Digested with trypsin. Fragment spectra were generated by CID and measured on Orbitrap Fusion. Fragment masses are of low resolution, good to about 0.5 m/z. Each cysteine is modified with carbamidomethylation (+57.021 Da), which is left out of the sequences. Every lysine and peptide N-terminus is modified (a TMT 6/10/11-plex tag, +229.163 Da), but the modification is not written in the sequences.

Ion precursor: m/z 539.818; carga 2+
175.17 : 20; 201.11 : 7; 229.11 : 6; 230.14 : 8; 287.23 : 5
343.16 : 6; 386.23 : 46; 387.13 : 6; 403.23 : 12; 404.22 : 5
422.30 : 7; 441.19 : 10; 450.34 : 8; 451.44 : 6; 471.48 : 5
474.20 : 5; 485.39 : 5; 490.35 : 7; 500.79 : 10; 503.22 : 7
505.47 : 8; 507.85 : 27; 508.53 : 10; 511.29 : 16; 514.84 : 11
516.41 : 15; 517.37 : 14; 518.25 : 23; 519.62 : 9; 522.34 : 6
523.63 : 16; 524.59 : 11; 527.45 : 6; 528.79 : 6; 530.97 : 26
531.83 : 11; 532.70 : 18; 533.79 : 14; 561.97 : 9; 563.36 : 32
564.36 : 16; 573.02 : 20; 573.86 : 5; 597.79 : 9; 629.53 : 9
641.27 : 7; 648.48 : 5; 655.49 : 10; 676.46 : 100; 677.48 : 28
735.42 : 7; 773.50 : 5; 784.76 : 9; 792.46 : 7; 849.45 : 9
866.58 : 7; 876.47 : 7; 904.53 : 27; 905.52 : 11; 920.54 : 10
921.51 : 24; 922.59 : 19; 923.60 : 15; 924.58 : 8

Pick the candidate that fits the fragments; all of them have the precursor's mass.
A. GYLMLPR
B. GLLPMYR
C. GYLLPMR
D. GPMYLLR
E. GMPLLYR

GYLLPMR (C).

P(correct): 99%
Peak assignments: b4 at 676.46, y3-NH3 at 386.23, b3 at 563.36, b4 iso1 at 677.48, b6 at 904.53, p-H2O²⁺ at 530.97, y1 at 175.17, b3 iso1 at 564.36, y4 at 516.41, y3 at 403.23, b6 iso1 at 905.52, y5 at 629.53, b2 at 450.34, y6 at 792.46, a2 at 422.30, y3-NH3 iso1 at 387.13, a4 at 648.48, b1 at 287.23, b5 at 773.50